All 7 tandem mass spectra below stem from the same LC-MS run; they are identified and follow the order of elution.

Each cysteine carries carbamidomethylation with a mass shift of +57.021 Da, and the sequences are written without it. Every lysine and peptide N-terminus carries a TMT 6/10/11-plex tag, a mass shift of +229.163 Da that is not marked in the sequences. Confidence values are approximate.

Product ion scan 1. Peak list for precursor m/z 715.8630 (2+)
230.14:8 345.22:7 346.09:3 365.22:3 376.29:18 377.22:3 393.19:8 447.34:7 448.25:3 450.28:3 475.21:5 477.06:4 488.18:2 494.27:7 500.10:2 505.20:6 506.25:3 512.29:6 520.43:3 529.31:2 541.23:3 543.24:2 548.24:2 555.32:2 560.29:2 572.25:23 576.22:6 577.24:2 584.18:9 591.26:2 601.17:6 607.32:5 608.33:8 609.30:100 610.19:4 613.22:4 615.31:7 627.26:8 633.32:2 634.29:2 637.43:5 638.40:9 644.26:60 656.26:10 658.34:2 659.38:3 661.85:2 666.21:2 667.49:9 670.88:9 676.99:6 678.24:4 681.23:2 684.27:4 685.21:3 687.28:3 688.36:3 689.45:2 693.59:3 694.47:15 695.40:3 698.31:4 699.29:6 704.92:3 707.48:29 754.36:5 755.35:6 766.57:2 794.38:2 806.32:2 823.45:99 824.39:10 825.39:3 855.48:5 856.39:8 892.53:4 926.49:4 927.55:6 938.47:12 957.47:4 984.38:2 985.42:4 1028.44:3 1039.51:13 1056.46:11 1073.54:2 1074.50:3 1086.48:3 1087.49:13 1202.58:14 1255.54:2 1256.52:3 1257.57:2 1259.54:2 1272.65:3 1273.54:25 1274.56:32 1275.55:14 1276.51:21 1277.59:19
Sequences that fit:
#1 DCATFCAK (90%)
Modified residues: only the fixed ones
Theoretical neutral mass: 1429.7100 Da
Cleavages seen: 7 of 7
Taxon: Homo sapiens
Order not shown by the fragments: none
Peaks accounted for: 345.22: b1+ | 376.29: y1+ | 377.22: y1+ M+1 | 447.34: y2+ | 448.25: y2+ M+1 | 505.20: b2+ | 548.24: a3+ | 576.22: b3+ | 577.24: b3+ M+1 | 607.32: y3+ | 659.38: b4-H2O+ | 754.36: y4+ | 806.32: b5-H2O+ | 855.48: y5+ | 926.49: y6+ | 984.38: b6+ | 1086.48: y7+

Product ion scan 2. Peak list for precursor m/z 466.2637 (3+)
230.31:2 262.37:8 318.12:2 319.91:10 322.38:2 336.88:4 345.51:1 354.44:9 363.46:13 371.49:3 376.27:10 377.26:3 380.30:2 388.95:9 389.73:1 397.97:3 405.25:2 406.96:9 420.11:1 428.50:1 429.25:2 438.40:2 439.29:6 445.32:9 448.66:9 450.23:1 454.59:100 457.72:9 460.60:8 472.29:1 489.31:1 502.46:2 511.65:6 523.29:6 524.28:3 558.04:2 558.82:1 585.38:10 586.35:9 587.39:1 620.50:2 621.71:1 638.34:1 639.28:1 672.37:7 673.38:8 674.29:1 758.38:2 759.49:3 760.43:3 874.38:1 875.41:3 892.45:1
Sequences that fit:
#1 ELLSSDM(ox)K (99%)
Modified residues: oxidation on M7
Theoretical neutral mass: 1395.7685 Da
Cleavages seen: 5 of 7
Taxon: Homo sapiens
Order not shown by the fragments: E1-L3
Peaks accounted for: 262.37: y2++ | 319.91: y3++ | 336.88: b4++ | 354.44: y4-H2O++ | 363.46: y4++ | 376.27: y1+ | 377.26: y1+ M+1 | 380.30: b5++ | 406.96: y5++ | 454.59: y6-H2O++ or y6-NH3++ | 460.60: precursor-H2O+++ | 502.46: b7-H2O++ | 523.29: y2+ | 585.38: b3+ | 672.37: b4+ | 759.49: b5+

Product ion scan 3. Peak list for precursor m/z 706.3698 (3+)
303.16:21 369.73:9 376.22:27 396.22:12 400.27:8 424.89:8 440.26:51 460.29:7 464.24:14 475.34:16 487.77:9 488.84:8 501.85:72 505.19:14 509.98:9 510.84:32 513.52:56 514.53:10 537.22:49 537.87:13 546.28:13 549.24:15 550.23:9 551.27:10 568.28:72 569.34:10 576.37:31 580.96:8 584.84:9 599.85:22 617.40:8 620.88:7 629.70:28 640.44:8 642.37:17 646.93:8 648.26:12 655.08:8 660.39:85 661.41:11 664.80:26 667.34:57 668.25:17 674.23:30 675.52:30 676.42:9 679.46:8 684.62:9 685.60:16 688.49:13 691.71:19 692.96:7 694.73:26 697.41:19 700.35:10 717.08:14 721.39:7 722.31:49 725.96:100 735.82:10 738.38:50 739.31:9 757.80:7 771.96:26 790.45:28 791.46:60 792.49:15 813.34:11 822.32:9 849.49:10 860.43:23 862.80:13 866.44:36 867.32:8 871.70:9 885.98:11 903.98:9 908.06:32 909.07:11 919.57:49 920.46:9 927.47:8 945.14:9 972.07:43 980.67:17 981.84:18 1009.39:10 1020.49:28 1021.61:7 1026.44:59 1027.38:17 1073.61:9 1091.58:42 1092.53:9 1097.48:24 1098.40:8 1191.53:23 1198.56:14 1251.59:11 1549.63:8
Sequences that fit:
#1 GIIFMQTACQAVQHQR (99%)
Modified residues: only the fixed ones
Theoretical neutral mass: 2116.0873 Da
Cleavages seen: 13 of 15
Taxon: Homo sapiens
Order not shown by the fragments: G1-I2, I3-F4
Peaks accounted for: 303.16: y2+ | 369.73: y6++ | 400.27: b2+ | 440.26: y3+ | 460.29: b6++ | 510.84: b7++ | 513.52: y8++ or b3+ | 537.22: b8-H2O++ | 546.28: b8++ | 549.24: y9++ | 551.27: y4-NH3+ | 568.28: y4+ | 569.34: y4+ M+1 | 599.85: y10++ | 617.40: b9-H2O++ | 642.37: b4-H2O+ | 660.39: b4+ | 661.41: b4+ M+1 | 667.34: y5+ | 668.25: y5+ M+1 | 700.35: precursor-H2O+++ | 717.08: b11-H2O++ | 721.39: y6-NH3+ | 725.96: b11++ | 738.38: y6+ | 739.31: y6+ M+1 | 791.46: b5+ | 792.49: b5+ M+1 | 866.44: y7+ | 867.32: y7+ M+1 | 908.06: b14++ | 919.57: b6+ | 920.46: b6+ M+1 | 972.07: b15++ | 1020.49: b7+ | 1021.61: b7+ M+1 | 1026.44: y8+ | 1027.38: y8+ M+1 | 1073.61: b8-H2O+ | 1091.58: b8+ | 1092.53: b8+ M+1 | 1097.48: y9+ | 1098.40: y9+ M+1 | 1198.56: y10+ | 1251.59: b9+

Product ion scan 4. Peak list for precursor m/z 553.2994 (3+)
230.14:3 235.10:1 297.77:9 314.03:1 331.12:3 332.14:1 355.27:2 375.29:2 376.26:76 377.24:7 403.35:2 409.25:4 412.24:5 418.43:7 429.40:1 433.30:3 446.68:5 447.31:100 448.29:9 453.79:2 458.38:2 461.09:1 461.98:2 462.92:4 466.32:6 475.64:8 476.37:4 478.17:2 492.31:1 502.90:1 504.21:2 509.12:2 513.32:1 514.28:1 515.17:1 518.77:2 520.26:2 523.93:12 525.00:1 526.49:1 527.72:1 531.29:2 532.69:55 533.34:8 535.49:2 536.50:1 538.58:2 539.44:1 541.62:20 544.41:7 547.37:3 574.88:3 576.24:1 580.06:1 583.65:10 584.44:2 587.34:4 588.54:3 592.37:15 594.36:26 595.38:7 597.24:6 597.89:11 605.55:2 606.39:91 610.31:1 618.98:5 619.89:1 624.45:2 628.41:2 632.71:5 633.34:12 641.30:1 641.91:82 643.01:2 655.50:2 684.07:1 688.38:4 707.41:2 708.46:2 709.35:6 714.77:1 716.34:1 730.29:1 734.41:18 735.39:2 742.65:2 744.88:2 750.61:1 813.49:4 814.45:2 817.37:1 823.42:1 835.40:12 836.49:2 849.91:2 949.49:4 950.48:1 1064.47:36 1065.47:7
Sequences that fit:
#1 LDEFTNDFAK (99%)
Modified residues: only the fixed ones
Theoretical neutral mass: 1656.8765 Da
Cleavages seen: 8 of 9
Taxon: Homo sapiens
Order not shown by the fragments: L1-D2
Peaks accounted for: 297.77: y3++ | 355.27: y4++ | 376.26: y1+ | 377.24: y1+ M+1 | 409.25: b5-H2O++ | 412.24: y5++ | 447.31: y2+ | 448.29: y2+ M+1 | 458.38: b2+ | 462.92: y6++ | 523.93: b7-H2O++ | 532.69: b7++ | 587.34: b3+ | 594.36: y3+ | 595.38: y3+ M+1 | 606.39: b8++ | 641.91: b9++ | 709.35: y4+ | 734.41: b4+ | 735.39: b4+ M+1 | 835.40: b5+ | 836.49: b5+ M+1 | 949.49: b6+ | 950.48: b6+ M+1 | 1064.47: b7+ | 1065.47: b7+ M+1

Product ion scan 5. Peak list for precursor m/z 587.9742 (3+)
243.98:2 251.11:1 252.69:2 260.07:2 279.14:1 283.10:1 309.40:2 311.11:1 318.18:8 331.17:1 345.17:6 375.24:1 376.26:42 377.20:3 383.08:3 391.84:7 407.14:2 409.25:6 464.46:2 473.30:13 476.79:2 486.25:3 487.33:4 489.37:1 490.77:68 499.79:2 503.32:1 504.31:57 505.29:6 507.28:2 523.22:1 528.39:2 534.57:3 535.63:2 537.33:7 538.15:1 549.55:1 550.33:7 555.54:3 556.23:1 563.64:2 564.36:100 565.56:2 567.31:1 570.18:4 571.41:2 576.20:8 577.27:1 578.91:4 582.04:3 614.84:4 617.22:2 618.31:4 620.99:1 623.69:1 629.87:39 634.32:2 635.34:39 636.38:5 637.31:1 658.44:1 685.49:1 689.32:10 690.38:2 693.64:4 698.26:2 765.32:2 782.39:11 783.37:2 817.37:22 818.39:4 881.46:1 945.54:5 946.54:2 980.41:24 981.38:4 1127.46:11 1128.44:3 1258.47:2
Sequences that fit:
#1 DCAIQYFMQK (99%)
Modified residues: only the fixed ones
Theoretical neutral mass: 1760.8995 Da
Cleavages seen: 8 of 9
Taxon: Homo sapiens
Order not shown by the fragments: C2-A3
Peaks accounted for: 252.69: y2++ | 318.18: y3++ | 345.17: b1+ | 376.26: y1+ | 377.20: y1+ M+1 | 391.84: y4++ | 409.25: b5++ | 473.30: y5++ | 486.25: y2-H2O+ | 490.77: b6++ | 504.31: y2+ | 537.33: y6++ | 564.36: b7++ | 576.20: b3+ | 577.27: b3+ M+1 | 582.04: precursor-H2O+++ | 618.31: y3-NH3+ | 635.34: y3+ | 636.38: y3+ M+1 | 689.32: b4+ | 690.38: b4+ M+1 | 782.39: y4+ | 783.37: y4+ M+1 | 817.37: b5+ | 818.39: b5+ M+1 | 945.54: y5+ | 946.54: y5+ M+1 | 980.41: b6+ | 981.38: b6+ M+1 | 1127.46: b7+ | 1128.44: b7+ M+1

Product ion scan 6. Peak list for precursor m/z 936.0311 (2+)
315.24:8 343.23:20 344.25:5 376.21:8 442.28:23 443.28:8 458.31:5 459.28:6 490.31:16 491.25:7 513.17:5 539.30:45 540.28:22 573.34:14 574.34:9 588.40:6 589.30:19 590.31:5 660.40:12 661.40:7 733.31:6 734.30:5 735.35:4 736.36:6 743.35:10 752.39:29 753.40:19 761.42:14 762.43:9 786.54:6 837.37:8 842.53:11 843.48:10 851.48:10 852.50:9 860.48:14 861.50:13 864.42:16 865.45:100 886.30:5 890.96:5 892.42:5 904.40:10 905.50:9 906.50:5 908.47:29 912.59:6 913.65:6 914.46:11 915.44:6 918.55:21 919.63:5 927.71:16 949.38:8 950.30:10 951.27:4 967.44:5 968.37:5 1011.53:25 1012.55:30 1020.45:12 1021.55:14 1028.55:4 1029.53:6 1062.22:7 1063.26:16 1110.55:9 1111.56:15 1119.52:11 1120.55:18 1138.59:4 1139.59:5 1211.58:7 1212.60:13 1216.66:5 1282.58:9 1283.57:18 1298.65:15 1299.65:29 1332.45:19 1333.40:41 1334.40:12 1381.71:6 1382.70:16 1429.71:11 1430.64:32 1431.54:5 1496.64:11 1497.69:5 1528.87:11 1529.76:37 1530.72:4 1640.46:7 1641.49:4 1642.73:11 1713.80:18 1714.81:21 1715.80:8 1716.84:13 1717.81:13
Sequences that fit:
#1 IVMSTVCVYVNK (99%)
Modified residues: only the fixed ones
Theoretical neutral mass: 1870.0462 Da
Cleavages seen: 11 of 11
Taxon: Homo sapiens
Order not shown by the fragments: none
Peaks accounted for: 315.24: a1+ | 343.23: b1+ | 376.21: y1+ | 442.28: b2+ | 443.28: b2+ M+1 | 490.31: y2+ | 491.25: y2+ M+1 | 573.34: b3+ | 589.30: y3+ | 590.31: y3+ M+1 | 660.40: b4+ | 661.40: b4+ M+1 | 743.35: b5-H2O+ | 752.39: y4+ | 761.42: b5+ | 762.43: b5+ M+1 | 842.53: b6-H2O+ | 851.48: y5+ | 860.48: b6+ | 1011.53: y6+ | 1020.45: b7+ | 1110.55: y7+ | 1119.52: b8+ | 1211.58: y8+ | 1282.58: b9+ | 1298.65: y9+ | 1381.71: b10+ | 1429.71: y10+ | 1528.87: y11+

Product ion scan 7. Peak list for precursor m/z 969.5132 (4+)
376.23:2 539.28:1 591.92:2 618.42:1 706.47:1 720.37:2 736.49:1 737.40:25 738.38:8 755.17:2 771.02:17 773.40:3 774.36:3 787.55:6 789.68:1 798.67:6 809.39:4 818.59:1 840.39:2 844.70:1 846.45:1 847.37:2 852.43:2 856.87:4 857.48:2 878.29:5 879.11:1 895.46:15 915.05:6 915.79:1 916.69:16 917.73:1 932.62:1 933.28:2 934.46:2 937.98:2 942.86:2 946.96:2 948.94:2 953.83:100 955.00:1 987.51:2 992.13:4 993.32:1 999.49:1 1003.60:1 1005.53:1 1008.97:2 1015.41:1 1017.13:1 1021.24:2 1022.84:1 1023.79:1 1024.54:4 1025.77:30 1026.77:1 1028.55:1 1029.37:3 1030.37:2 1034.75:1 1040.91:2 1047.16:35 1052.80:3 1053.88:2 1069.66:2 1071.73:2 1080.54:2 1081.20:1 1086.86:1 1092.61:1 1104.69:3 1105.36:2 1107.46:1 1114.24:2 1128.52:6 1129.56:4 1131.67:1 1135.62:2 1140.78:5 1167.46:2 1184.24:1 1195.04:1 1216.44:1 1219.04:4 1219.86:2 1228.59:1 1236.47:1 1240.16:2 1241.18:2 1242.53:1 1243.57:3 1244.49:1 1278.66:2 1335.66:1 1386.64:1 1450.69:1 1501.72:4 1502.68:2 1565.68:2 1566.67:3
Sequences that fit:
#1 LETM(ox)PLYLEDDIRPDIKDDIYDPTYK (99%)
Modified residues: oxidation on M4
Theoretical neutral mass: 3874.0207 Da
Cleavages seen: 7 of 25
Taxon: Homo sapiens
Order not shown by the fragments: L1-M4, P5-D10, I12-D15, I16-D18, I20-D22, P23-K26
Peaks accounted for: 737.40: y4+ | 738.38: y4+ M+1 | 771.02: y15+++ | 809.39: y16+++ | 915.05: y11++ | 916.69: b19+++ | 1047.16: b22+++ | 1052.80: y22+++ | 1071.73: b16-H2O++ | 1128.52: y7+ | 1129.56: y7+ M+1 | 1243.57: y8+ | 1244.49: y8+ M+1 | 1565.68: b11+

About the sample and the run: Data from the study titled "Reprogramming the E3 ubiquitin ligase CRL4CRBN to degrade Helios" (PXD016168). Derived from Homo sapiens. Experimental condition: run type: fraction series; strain: Jurkat; material: cells; health: T-cell acute lymphoblastic leukemia cell line; time: 4 hours; tmt channels: vehicle (DMSO) x3, ALV1 1 µM, ALV2 1 µM; fraction: 6. The sample was digested using trypsin. Acquisition: CID on Orbitrap Fusion Lumos. The fragment scans are low resolution (about ±0.5 m/z).